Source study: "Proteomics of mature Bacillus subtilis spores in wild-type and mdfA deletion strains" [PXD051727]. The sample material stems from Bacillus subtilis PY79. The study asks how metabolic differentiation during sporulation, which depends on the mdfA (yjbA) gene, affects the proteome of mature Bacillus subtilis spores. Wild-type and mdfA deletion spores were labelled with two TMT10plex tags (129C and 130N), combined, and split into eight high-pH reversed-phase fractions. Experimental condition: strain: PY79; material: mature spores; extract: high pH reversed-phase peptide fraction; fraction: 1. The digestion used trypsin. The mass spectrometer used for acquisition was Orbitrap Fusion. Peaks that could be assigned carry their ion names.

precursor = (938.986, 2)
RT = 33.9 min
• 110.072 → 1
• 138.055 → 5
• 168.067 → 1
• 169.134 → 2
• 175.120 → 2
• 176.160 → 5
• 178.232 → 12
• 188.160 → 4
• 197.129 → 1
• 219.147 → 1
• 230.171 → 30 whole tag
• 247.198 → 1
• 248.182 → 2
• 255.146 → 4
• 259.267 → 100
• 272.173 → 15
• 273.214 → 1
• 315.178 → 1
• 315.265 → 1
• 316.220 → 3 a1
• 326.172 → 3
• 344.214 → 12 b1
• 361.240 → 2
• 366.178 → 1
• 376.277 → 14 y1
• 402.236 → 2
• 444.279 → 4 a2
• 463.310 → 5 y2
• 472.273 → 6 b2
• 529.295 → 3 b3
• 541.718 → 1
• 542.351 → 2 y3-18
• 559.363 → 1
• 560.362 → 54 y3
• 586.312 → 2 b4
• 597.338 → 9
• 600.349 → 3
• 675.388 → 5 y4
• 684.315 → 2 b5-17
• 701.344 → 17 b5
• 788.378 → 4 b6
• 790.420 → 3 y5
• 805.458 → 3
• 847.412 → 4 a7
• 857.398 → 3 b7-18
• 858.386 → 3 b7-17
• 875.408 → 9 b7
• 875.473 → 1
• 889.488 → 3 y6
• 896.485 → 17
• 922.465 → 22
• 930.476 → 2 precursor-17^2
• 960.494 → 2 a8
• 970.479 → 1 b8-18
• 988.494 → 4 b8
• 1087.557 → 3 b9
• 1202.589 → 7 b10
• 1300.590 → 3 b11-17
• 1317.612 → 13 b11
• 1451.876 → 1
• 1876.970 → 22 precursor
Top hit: (tmt)-NQGGDSSIVDDPSK(tmt)
Confidence: 0.99
Mods: a TMT 6/10/11-plex tag on the N-terminus and a TMT 6/10/11-plex tag on K14
Explained intensity: 52%
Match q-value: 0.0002
Taxon: Bacillus subtilis
Observed mass: 1875.957 Da
Order taken from the database: none